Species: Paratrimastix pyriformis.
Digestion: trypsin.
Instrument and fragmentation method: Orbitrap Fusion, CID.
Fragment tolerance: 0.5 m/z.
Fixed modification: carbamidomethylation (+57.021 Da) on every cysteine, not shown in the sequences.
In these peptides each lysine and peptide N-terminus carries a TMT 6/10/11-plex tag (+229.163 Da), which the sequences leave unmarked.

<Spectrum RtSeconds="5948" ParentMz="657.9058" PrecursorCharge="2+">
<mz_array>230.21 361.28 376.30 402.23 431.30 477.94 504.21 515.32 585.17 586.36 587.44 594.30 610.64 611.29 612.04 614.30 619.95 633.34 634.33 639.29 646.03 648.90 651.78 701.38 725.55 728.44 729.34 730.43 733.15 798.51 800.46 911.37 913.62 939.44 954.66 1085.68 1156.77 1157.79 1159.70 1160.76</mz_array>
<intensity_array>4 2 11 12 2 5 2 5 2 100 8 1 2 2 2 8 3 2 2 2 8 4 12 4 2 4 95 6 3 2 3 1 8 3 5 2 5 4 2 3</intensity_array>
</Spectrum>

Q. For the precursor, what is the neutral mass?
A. Evaluating 2 × (m/z − 1.00728) gives 1313.797 Da.

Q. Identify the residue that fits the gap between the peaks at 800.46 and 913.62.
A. Here the gap is 113.16, a match for leucine or isoleucine (L/I) with its residue mass of 113.08.

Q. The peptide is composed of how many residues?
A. Its length is 8 residues.

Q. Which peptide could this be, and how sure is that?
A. GDIVDPLK
Match confidence: almost certain, 99%
Other possibilities: none close

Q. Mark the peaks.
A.
376.30: y(1)
586.36: y(3)
800.46: y(5)
913.62: y(6)
402.23: b(2)
515.32: b(3)
614.30: b(4)
729.34: b(5)
939.44: b(7)
648.90: p-H2O++
587.44: y(3) isotope
730.43: b(5) isotope

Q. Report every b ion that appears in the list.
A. b2, b3, b4, b5 and b7.

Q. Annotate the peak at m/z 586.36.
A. Assignment for m/z 586.36: y(3), i.e. the last 3 residues (PLK), charge 1+.